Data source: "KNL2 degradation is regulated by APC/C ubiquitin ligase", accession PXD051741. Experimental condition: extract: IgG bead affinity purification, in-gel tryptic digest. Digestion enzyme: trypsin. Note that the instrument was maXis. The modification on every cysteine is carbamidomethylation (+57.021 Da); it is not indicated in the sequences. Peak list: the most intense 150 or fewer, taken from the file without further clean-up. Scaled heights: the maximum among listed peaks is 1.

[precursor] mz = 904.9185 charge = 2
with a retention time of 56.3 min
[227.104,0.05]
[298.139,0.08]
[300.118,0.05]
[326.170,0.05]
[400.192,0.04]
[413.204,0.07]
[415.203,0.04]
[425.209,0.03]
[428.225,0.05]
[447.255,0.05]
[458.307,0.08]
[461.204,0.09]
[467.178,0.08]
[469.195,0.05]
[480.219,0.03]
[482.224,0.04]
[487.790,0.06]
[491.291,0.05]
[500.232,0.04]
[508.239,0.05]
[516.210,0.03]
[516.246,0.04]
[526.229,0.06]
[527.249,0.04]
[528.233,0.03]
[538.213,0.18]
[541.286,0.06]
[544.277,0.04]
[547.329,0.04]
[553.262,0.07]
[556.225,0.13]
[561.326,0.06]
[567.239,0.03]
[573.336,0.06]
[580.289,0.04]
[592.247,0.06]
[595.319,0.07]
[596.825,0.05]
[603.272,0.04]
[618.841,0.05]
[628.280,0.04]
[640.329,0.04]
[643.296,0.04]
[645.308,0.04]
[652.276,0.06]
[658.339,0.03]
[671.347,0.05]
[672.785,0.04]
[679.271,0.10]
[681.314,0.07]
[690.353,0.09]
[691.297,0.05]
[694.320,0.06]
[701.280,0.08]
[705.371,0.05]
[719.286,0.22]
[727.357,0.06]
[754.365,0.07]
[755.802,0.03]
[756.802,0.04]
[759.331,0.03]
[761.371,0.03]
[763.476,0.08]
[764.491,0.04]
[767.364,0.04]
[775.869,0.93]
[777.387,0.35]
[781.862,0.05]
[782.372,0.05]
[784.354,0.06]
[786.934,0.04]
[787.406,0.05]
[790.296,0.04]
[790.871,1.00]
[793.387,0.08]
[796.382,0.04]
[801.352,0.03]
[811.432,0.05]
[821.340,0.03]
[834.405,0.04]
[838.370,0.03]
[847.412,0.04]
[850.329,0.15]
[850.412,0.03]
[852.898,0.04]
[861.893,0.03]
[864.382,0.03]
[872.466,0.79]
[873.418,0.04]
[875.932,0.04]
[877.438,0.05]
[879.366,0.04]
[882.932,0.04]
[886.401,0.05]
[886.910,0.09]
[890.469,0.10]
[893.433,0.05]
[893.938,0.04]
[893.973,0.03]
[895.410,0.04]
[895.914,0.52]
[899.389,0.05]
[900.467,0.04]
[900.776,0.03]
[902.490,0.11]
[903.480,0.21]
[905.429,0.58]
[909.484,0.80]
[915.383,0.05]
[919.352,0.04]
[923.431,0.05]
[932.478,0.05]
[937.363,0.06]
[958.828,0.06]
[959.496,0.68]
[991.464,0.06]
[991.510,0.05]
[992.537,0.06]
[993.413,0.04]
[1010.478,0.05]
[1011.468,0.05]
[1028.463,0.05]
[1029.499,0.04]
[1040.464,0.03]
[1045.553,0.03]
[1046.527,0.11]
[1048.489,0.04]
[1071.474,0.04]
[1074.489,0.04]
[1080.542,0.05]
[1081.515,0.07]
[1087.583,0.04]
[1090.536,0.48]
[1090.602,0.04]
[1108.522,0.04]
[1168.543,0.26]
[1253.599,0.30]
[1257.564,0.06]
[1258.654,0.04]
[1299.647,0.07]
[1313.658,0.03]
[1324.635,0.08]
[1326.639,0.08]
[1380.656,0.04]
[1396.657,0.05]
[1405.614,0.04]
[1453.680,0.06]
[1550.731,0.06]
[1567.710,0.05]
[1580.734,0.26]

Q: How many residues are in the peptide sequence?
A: 16 residues.

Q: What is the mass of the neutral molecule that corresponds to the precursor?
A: 1807.822 Da. Working: subtract the proton mass 1.00728 from the m/z, then multiply by 2.

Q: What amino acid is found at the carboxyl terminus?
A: That is arginine (R).

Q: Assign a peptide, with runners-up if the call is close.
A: EEPEAYMSPAMDAVLR, high, 90%

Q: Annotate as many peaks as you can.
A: 458.307 [y4]; 573.336 [y5]; 872.466 [y8]; 959.496 [y9]; 1090.536 [y10]; 1253.599 [y11]; 1324.635 [y12]; 1453.680 [y13]; 1550.731 [y14]; 775.869 [y14^2]; 556.225 [b5]; 719.286 [b6]; 850.329 [b7]; 937.363 [b8]; 428.225 [y8-NH3^2]; 767.364 [y14-NH3^2]; 467.178 [b4-H2O]; 538.213 [b5-H2O]; 701.280 [b6-H2O]; 919.352 [b8-H2O]; 528.233 [a5]; 895.914 [parent-H2O^2]; 227.104 [int EP]; 298.139 [int PEA]; 461.204 [int PEAY]; 592.247 [int PEAYM]; 679.271 [int PEAYMS]